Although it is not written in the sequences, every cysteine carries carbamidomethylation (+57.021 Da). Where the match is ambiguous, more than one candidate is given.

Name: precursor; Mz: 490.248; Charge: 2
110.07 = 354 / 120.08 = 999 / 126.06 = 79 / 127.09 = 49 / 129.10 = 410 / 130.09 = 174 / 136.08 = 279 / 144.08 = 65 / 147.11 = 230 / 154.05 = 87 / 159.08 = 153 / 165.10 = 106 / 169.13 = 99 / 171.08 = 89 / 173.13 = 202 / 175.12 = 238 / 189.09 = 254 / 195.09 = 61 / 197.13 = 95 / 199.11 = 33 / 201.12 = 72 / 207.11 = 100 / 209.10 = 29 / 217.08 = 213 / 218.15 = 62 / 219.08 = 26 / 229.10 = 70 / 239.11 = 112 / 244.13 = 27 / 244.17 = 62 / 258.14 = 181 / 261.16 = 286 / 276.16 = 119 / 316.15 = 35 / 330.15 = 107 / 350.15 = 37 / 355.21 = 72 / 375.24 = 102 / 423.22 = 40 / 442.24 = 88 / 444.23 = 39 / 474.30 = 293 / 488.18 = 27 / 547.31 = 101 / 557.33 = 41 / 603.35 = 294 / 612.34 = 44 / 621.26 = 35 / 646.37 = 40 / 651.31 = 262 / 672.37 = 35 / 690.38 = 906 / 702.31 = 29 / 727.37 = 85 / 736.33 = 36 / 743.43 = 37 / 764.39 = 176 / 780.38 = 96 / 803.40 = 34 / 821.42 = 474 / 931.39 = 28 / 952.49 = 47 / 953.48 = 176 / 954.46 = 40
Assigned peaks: 175.12 [y1], 375.24 [y3], 474.30 [y4], 603.35 [y5], 690.38 [y6], 821.42 [y7], 159.08 [b2], 672.37 [y6-H2O], 488.18 [b5-H2O], 316.15 [internal SEV]
Best match: SAMSEVVTR
Certainty: very strong, 99%
Other candidates: none
Backbone bonds with an ion: 6 of 8
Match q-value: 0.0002
From protein: Large ribosomal subunit protein eL31 (413875, A0A7M7GB39)
Organism: Apis mellifera

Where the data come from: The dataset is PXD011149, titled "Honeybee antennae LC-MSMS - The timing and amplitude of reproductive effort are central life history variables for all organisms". This sample is of Apis mellifera origin. The enzyme used for digestion was trypsin. Instrument used: Q Exactive.